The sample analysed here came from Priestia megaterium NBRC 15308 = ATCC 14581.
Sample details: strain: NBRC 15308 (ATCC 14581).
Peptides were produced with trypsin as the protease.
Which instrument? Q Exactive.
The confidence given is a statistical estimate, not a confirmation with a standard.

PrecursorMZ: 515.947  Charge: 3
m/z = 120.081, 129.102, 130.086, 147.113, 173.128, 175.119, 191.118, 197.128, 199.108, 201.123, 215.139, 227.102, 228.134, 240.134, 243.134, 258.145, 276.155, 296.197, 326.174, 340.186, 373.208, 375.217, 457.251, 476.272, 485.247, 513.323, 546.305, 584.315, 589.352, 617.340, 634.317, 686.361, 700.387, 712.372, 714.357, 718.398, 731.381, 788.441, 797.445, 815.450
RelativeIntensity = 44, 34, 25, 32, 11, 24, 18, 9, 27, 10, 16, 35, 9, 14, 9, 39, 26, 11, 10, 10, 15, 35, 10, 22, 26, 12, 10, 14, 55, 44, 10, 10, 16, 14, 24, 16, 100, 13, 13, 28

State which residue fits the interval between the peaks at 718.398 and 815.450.
A residue mass of 97.053, that of proline (P), matches the observed gap of 97.052.

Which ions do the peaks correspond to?
147.113 (y(1) +K) | 276.155 (y(2) +E) | 476.272 (y(4) +TV) | 589.352 (y(5) +L) | 718.398 (y(6) +E) | 815.450 (y(7) +P) | 375.217 (b(3) +AFR) | 617.340 (b(5) +LE) | 731.381 (b(6) +N) | 129.102 (y(1)-H2O) | 130.086 (y(1)-NH3) | 258.145 (y(2)-H2O) | 700.387 (y(6)-H2O) | 797.445 (y(7)-H2O) | 714.357 (b(6)-NH3) | 191.118 (a(2)) | 173.128 (TV-CO internal) | 197.128 (LT-H2O internal) | 199.108 (PE-CO internal) | 201.123 (TV internal) | 215.139 (LT internal) | 227.102 (PE internal) | 243.134 (LE internal) | 340.186 (PEL internal) | 546.305 (FRLE internal) | 120.081 (F immonium)

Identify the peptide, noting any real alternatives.
AFRLENPELTVEK [near certain]

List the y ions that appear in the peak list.
y1, y2, y4, y5, y6 and y7.

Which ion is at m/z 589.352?
Identity of m/z 589.352: y(5) - the last 5 residues (LTVEK), charge 1+.

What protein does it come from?
Phosphoenolpyruvate-protein phosphotransferase (ptsI, O69251), residues 19 to 31; the same sequence is also encoded elsewhere (other genes: 1).

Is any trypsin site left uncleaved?
1, on the C-terminal side of R3.